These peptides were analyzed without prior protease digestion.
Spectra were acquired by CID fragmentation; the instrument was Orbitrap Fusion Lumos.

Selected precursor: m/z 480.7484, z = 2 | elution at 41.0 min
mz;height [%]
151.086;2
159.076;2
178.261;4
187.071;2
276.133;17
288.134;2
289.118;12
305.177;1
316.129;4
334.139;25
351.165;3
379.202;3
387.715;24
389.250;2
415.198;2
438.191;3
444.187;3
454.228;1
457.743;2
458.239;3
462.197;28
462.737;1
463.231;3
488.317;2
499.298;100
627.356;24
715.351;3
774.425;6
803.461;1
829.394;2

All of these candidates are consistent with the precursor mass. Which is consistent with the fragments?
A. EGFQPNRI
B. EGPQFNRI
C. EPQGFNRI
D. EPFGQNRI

Candidate A. Matches (b and y ions) = 9 for A, 5 for B, 2 for C and 2 for D.

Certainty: 0.98
Marked peaks: a2+ = 159.076, b2+ = 187.071, internal FQ = 276.133, b3-H2O+ = 316.129, b3+ = 334.139, y6-NH3++ = 379.202, y6++ = 387.715, b7++ = 415.198, b4-H2O+ = 444.187, b4+ = 462.197, y4+ = 499.298, y5+ = 627.356, y6+ = 774.425, b7+ = 829.394